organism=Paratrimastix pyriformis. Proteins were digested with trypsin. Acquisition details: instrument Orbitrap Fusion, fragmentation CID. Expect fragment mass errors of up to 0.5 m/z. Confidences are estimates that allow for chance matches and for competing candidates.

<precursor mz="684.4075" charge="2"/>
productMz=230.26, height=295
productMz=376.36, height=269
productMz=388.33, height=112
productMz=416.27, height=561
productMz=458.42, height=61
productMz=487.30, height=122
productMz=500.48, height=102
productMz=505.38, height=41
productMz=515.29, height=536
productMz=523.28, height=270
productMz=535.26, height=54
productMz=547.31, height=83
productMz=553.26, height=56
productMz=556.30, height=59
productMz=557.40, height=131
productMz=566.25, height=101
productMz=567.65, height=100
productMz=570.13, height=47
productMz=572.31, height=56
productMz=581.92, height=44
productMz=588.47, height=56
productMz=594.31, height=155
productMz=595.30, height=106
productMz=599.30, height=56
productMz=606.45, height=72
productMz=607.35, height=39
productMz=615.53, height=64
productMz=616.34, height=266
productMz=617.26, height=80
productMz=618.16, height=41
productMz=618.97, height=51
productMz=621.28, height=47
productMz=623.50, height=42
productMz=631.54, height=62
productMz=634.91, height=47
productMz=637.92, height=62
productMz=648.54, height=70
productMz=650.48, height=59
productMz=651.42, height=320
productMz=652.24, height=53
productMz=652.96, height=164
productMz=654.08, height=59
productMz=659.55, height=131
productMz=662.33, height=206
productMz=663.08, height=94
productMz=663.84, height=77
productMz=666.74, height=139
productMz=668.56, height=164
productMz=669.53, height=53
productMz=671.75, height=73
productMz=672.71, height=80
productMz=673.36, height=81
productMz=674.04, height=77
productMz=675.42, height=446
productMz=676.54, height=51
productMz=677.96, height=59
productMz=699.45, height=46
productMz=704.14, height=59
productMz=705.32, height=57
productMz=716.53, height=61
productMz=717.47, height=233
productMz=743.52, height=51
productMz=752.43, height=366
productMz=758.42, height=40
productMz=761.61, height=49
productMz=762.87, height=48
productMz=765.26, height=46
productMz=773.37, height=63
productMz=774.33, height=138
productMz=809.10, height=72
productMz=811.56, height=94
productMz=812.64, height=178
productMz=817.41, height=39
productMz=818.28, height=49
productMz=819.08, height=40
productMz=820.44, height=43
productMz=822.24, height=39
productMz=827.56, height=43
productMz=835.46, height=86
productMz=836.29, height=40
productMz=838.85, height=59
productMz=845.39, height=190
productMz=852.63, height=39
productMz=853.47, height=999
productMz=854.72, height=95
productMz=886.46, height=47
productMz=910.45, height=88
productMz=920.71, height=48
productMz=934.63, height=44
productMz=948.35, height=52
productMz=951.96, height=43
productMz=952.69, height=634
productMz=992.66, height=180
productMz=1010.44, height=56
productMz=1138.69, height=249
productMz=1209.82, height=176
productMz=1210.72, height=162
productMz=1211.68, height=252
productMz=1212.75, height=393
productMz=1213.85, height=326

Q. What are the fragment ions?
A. y1 = 376.36; y2 = 523.28; y3 = 594.31; y4 = 651.42; y5 = 752.43; y6 = 853.47; y7 = 952.69; b1 = 416.27; b2 = 515.29; b3 = 616.34; b4 = 717.47; b5 = 774.33; b6 = 845.39; b7 = 992.66; y2-H2O = 505.38; y6-H2O = 835.46; y7-H2O = 934.63; b4-H2O = 699.45; b6-H2O = 827.56; a1 = 388.33; a2 = 487.30; a3 = 588.47; prec-H2O++ = 675.42; b3 13C = 617.26; y4 13C = 652.24; y6-H2O 13C = 836.29

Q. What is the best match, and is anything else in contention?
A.
1. [TMT6plex]-WVTTGAFK[TMT6plex] (0.99)

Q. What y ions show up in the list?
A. y1, y2, y3, y4, y5, y6 and y7.

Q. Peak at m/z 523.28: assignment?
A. What appears at m/z 523.28 is y2, namely the last 2 residues (FK), charge 1+.